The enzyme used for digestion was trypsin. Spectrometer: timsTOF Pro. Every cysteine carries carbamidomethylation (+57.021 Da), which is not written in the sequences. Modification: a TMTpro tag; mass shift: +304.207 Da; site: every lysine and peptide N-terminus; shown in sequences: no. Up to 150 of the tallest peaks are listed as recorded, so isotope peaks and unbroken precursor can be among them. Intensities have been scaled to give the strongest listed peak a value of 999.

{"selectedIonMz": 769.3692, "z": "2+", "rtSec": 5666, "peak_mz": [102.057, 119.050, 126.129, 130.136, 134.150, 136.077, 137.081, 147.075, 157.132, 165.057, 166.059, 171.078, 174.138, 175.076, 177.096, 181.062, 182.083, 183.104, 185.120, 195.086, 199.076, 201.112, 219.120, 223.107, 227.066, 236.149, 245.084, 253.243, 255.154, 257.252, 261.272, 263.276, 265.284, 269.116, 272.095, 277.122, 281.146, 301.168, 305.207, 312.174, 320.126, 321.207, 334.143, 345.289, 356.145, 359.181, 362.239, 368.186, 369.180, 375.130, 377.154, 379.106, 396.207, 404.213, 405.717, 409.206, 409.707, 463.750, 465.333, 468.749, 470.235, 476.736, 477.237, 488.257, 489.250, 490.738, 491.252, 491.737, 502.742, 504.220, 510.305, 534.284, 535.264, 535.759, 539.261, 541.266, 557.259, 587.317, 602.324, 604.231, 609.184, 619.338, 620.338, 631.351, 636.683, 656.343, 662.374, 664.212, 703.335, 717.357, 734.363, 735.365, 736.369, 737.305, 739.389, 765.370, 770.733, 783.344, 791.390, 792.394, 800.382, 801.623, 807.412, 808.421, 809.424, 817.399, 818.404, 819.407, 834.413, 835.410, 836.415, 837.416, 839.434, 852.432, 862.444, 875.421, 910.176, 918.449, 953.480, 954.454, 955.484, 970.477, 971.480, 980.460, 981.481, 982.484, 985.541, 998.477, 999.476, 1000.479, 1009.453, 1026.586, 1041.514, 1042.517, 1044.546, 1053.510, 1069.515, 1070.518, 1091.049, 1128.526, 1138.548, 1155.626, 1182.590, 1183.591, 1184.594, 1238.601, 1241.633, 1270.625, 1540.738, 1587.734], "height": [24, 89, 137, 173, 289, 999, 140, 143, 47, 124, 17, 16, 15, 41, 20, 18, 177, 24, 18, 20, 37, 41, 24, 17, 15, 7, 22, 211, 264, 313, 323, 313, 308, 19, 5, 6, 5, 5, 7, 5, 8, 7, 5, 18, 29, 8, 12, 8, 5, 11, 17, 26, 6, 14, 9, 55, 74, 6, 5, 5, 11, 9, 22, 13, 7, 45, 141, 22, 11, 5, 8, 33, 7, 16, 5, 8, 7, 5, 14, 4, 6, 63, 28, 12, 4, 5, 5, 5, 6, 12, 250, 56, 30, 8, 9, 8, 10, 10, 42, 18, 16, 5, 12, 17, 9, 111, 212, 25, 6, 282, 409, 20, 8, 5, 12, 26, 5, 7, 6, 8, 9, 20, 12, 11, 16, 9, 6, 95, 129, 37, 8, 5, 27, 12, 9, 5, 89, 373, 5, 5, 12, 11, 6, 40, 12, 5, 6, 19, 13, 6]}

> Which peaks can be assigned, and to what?
m/z 182.083: y1
m/z 269.116: y2
m/z 356.145: y3
m/z 703.335: y6
m/z 362.239: b1
m/z 619.338: b3
m/z 734.363: b4
m/z 835.410: b5
m/z 998.477: b6
m/z 1069.515: b7
m/z 1182.590: b8
m/z 817.399: b5-H2O
m/z 980.460: b6-H2O
m/z 970.477: a6
m/z 1041.514: a7
m/z 136.077: Y immonium
m/z 126.129: reporter
m/z 130.136: reporter
m/z 134.150: reporter
m/z 137.081: Y immonium iso1
m/z 620.338: b3 iso1
m/z 735.365: b4 iso1
m/z 736.369: b4 iso2
m/z 971.480: a6 iso1
m/z 1042.517: a7 iso1

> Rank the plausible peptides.
GEQDTYAISSY (99%)

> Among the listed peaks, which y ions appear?
y1, y2, y3 and y6.